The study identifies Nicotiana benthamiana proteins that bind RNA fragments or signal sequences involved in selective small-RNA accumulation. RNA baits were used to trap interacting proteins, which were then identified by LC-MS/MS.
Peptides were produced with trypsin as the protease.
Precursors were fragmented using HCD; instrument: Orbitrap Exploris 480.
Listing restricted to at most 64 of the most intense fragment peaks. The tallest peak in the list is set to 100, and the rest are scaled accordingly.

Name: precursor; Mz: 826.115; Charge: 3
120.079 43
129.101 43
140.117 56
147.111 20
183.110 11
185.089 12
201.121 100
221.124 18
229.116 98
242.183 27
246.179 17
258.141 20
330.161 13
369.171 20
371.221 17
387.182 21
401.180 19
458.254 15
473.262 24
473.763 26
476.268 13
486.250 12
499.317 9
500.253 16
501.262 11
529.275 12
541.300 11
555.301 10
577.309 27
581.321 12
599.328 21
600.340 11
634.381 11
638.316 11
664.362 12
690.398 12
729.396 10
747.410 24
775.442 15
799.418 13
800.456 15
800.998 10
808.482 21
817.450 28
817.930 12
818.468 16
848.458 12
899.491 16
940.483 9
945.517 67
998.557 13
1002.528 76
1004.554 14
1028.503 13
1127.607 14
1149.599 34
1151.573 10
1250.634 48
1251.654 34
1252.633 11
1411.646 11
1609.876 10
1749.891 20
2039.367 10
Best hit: VETGVIKPGM(ox)VVTFGPTGLTTEVK - 75%; else VETGVLKPGM(ox)VVTFGPTGLTTEVK - 20%
Neutral mass: 2475.323 Da
Interpreted peaks (first sequence):
imm. F	120.079
y1-H2O	129.101
y1	147.111
a2	201.121
b2	229.116
IK internal	242.183
y2	246.179
TGV internal	258.141
b3	330.161
b4-H2O	369.171
TGVI internal	371.221
b4	387.182
PGM(ox)V internal	401.180
y4-H2O	458.254
y9++	473.262
y9++ iso1	473.763
y4	476.268
b5	486.250
b11-H2O++	555.301
y5	577.309
b6-H2O	581.321
b6	599.328
b13++	664.362
y6	690.398
b14-NH3++	729.396
y7	747.410
y16-H2O++	817.930
y8	848.458
y9	945.517
y10	1002.528
b11	1127.607
y11	1149.599
y12	1250.634
y17	1749.891